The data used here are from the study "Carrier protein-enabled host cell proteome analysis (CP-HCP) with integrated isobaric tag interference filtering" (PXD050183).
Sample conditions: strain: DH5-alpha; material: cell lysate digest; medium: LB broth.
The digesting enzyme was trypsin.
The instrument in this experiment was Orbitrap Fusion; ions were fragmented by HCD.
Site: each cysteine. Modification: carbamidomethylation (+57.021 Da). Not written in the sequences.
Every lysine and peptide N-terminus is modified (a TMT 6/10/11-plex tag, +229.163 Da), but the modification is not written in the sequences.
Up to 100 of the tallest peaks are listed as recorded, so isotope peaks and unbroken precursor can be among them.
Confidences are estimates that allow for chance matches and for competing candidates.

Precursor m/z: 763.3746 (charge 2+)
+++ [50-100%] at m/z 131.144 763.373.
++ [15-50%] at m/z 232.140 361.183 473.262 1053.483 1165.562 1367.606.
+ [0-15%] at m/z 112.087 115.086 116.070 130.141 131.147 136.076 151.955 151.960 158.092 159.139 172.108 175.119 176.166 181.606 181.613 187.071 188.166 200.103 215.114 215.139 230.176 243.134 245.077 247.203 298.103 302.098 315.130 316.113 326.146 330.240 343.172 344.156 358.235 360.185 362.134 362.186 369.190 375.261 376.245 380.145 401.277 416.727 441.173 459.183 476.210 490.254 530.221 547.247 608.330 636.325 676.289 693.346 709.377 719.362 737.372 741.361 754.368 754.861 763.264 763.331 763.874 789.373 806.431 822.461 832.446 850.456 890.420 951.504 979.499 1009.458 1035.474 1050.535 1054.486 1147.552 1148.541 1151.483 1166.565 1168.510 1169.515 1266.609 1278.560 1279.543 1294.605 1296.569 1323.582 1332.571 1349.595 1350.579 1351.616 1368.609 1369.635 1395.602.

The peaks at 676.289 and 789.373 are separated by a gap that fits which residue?
The gap equals 113.084 and corresponds to leucine or isoleucine (L/I), which has a residue mass of 113.084.

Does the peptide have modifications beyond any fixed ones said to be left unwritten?
No modifications to list.

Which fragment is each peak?
Imm-R-NH3 at 112.087; reporter ion at 130.141; reporter ion at 131.144; reporter ion at 131.147; Imm-Y at 136.076; y1-NH3 at 158.092; y1 at 175.119; int AD at 187.071; y2-NH3 at 215.114; int TL at 215.139; y2 at 232.140; int LE at 243.134; int DE at 245.077; int EAD-H2O at 298.103; int DEG at 302.098; int EAD at 316.113; a1 at 330.240; y3-H2O at 343.172; y3-NH3 at 344.156; b1 at 358.235; y3 at 361.183; int DYT-H2O at 362.134; y3 iso1 at 362.186; int DYT at 380.145; y4-NH3 at 459.183; b2 at 473.262; y4 at 476.210; y5-NH3 at 530.221; y5 at 547.247; a3 at 608.330; b3 at 636.325; y6 at 676.289; b4-H2O at 719.362; b4 at 737.372; prec-H2O^2 at 754.368; prec^2 at 763.373; prec^2 iso1 at 763.874; y7 at 789.373; a5 at 822.461; b5-H2O at 832.446; b5 at 850.456; y8 at 890.420; a6 at 951.504; b6 at 979.499; y9-H2O at 1035.474; b7 at 1050.535; y9 at 1053.483; y9 iso1 at 1054.486; b8-H2O at 1147.552; b8-NH3 at 1148.541; y10-NH3 at 1151.483; b8 at 1165.562; b8 iso1 at 1166.565; y10 at 1168.510; y10 iso1 at 1169.515; a9 at 1266.609; b9 at 1294.605; b10 at 1351.616

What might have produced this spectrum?
QDYTLEADEGR
Confidence in the match: very strong
Other possibilities: -